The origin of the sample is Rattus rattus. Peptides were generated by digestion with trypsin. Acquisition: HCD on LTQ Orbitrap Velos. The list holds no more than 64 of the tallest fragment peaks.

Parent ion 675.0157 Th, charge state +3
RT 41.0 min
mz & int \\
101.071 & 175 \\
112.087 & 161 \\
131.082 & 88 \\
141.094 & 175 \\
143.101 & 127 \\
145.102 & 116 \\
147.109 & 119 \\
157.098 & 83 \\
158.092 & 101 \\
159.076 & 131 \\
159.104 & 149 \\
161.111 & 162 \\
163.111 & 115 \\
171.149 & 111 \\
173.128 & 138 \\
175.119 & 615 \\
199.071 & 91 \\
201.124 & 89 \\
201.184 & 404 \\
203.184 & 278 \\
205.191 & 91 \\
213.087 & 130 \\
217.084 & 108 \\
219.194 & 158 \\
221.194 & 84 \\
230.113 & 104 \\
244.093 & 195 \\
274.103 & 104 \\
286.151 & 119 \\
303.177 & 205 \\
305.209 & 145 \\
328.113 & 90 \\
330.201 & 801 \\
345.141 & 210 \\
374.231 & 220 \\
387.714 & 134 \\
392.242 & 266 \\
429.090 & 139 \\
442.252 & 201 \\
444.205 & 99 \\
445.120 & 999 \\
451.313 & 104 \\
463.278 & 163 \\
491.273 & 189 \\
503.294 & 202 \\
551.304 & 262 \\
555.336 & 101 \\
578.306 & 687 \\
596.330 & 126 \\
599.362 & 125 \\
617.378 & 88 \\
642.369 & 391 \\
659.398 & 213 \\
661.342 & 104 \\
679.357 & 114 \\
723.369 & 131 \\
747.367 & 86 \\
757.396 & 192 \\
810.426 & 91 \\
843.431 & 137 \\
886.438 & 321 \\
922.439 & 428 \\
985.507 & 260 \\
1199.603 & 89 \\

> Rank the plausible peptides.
{"[iTRAQ8plex]-SADTQDVVEDSLRQR": 0.99}

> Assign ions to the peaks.
101.071  imm Q
112.087  imm R-17
158.092  y1-17
173.128  internal-SL-28
175.119  y1
199.071  internal-DT-18
201.124  internal-SL
217.084  internal-DT
230.113  internal-TQ
244.093  internal-QD
286.151  y2-17
303.177  y2
305.209  intact tag
330.201  y5^2
345.141  internal-DTQ
387.714  y6^2
392.242  b1
442.252  y3-17
444.205  internal-TQDV
463.278  b2
551.304  y9^2
555.336  y4-17
578.306  b3
642.369  y5-17
659.398  y5
661.342  b4-18
679.357  b4
723.369  y12^2
757.396  y6-17
886.438  y7-17
922.439  b6
985.507  y8-17
1199.603  y10-17

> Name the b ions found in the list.
b1, b2, b3, b4 and b6.

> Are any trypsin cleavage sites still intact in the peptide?
No cut occurred after R13, so the count is 1.

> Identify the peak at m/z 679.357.
m/z: 679.357 | Ion: b4 | Description: the first 4 residues (SADT), charge 1+